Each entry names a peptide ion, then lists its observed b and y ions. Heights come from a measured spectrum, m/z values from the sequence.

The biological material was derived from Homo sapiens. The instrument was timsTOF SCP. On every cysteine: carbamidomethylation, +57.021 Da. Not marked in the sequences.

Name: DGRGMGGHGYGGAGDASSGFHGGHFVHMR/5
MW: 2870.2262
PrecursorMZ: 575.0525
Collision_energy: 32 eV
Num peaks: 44
271.647 28 y4²⁺
306.159 26 y2
329.157 11 b3
384.664 78 b8²⁺
413.175 75 b9²⁺
413.711 37 y6²⁺
442.221 23 y7²⁺
443.218 100 y3
470.732 51 y8²⁺
494.706 23 b10²⁺
517.219 16 b5
523.217 39 b11²⁺
539.262 51 y9²⁺
542.287 22 y4
551.728 48 b12²⁺
574.240 15 b6
587.246 40 b13²⁺
612.796 14 y10²⁺
615.757 23 b14²⁺
631.262 50 b7
641.307 33 y11²⁺
673.271 30 b15²⁺
684.823 50 y12²⁺
689.355 18 y5
708.789 35 b16²⁺
728.339 27 y13²⁺
752.305 22 b17²⁺
763.857 29 y14²⁺
768.321 33 b8
821.371 20 y15²⁺
824.332 14 b19²⁺
825.342 11 b9
826.414 25 y6
849.881 31 y16²⁺
883.436 19 y7
885.400 18 y17²⁺
897.866 14 b20²⁺
940.457 24 y8
942.421 11 y19²⁺
988.405 14 b10
1045.427 9 b11
1077.516 10 y9
1224.584 8 y10
1345.534 16 b15

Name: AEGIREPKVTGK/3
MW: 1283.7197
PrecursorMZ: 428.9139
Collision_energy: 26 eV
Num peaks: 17
258.108 25 b3
305.182 25 y3
315.203 43 y6²⁺
371.193 16 b4
404.250 46 y4
441.246 47 b8²⁺
490.780 36 b9²⁺
527.294 23 b5
532.345 37 y5
541.304 33 b10²⁺
542.827 100 y10²⁺
607.349 69 y11²⁺
629.398 18 y6
656.336 56 b6
758.441 31 y7
881.484 52 b8
980.552 8 b9

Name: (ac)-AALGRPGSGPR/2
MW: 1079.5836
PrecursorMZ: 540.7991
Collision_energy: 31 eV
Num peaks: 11
272.172 68 y2
298.176 54 b3
329.193 43 y3
355.198 100 b4
416.225 63 y4
473.247 95 y5
511.299 82 b5
570.299 86 y6
665.373 67 b7
752.405 46 b8
809.426 8 b9